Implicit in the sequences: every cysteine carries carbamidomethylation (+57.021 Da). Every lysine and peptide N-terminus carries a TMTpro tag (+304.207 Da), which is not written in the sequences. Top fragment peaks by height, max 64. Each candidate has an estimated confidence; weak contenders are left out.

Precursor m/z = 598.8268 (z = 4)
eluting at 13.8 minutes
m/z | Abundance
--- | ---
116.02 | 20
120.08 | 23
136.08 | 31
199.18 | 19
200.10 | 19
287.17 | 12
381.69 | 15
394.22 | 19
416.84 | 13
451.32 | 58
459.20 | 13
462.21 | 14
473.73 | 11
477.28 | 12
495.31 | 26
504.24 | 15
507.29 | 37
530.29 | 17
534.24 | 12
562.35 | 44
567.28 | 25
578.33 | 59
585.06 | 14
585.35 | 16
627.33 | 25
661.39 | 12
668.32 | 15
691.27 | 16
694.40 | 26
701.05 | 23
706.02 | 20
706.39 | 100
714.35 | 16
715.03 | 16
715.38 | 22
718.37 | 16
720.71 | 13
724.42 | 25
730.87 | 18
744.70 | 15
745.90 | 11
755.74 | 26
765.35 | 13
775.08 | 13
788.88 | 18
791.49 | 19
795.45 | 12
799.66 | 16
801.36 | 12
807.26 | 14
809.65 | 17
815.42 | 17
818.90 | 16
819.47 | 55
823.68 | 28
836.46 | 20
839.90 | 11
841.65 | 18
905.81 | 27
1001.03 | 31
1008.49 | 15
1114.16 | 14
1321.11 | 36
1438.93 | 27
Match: MAAQIIGNMYSLTDQK, probability 99%
Elemental formula: C92[13C]14H176N22[15N]4O31S2
Cleavages seen: 8 of 15
Protein: Stalled ribosome sensor GCN1 (GCN1, Q92616)
Protein positions: 1634-1649
Protein's organism: Homo sapiens
Neutral mass: 2391.278 Da
Order not fixed by the main ion series: M1-A2, G7-L12, D14-Q15
Fragment ions: b4 (706.39); b3 (578.33); y1 (451.32); b5 (819.47); y2-NH3 (562.35); b2 (507.29); immonium Y (136.08); y3 (694.40); y10^2 (730.87); y4 (795.45)

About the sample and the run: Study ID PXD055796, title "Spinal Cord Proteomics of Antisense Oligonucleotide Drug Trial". The biological material was derived from Homo sapiens. The sample: run type: fraction series; material: spinal cord tissue; extract: high-pH reversed-phase peptide fraction; fraction: 28. The proteins were cleaved with trypsin. MS2 spectra: HCD, acquired on Orbitrap Astral.